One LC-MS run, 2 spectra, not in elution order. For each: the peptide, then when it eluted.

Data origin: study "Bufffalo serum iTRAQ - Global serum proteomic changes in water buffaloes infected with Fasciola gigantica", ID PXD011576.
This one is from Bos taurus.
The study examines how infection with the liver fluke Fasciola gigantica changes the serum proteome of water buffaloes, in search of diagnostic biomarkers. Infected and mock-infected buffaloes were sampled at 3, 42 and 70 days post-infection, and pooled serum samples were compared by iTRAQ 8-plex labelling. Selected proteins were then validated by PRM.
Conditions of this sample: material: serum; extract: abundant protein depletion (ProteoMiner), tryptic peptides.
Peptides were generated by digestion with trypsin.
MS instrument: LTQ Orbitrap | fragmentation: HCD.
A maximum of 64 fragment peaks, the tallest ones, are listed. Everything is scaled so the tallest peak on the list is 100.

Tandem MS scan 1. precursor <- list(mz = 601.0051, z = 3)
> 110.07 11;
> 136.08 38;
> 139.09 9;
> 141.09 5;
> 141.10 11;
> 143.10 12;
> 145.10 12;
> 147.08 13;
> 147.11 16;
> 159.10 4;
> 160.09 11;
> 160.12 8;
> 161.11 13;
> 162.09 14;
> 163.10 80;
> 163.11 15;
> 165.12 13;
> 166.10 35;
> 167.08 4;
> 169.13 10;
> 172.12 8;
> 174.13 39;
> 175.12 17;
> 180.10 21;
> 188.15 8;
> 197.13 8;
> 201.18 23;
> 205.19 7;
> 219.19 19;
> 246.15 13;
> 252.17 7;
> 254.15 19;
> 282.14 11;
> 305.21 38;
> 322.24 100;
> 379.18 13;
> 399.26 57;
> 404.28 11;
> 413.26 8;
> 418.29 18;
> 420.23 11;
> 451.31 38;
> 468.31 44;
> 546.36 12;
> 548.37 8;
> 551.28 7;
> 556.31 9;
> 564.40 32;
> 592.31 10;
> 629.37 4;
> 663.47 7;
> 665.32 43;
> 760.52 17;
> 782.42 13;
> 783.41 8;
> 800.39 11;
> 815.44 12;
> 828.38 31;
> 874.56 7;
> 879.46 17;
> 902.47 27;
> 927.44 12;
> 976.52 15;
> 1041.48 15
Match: [iTRAQ8plex]-DMNYVNPVIK[iTRAQ8plex] (confidence 0.99)
Marked peaks: 665.32 -> b3; 136.08 -> Y immonium; 451.31 -> y1; 305.21 -> cleaved tag; 564.40 -> y2; 828.38 -> b4; 760.52 -> y4; 1041.48 -> b6; 927.44 -> b5; 420.23 -> b1; 800.39 -> a4; 874.56 -> y5; 551.28 -> b2; 663.47 -> y3
RT: 41.0 min

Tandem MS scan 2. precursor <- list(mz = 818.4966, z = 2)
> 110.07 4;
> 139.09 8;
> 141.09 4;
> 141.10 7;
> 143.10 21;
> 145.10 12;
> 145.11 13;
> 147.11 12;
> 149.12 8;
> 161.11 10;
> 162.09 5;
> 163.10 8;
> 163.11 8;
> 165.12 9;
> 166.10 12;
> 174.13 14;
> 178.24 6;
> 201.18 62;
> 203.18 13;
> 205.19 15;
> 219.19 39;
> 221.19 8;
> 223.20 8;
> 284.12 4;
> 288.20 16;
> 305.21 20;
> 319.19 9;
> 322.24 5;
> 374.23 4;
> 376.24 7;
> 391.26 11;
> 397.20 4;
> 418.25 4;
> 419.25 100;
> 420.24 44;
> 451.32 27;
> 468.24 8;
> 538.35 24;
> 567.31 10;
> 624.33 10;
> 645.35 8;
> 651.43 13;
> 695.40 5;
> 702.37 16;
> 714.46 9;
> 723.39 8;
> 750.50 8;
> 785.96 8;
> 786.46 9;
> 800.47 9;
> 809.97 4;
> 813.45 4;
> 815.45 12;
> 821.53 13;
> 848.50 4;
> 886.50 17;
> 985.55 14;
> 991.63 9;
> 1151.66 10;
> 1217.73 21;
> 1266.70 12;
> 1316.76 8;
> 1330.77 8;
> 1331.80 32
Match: [iTRAQ8plex]-NPEGIAVISK[iTRAQ8plex] (confidence 0.99)
Marked peaks: 419.25 -> b1; 451.32 -> y1; 538.35 -> y2; 1217.73 -> y9; 305.21 -> cleaved tag; 886.50 -> b6; 702.37 -> b4; 985.55 -> b7; 821.53 -> y5; 651.43 -> y3; 815.45 -> b5; 391.26 -> a1; 567.31 -> internal-PEGIAV; 991.63 -> y7; 468.24 -> internal-PEGIA; 750.50 -> y4; 645.35 -> b3; 809.97 -> parent-NH3 2+; 284.12 -> internal-PEG; 397.20 -> internal-PEGI
RT: 36.9 min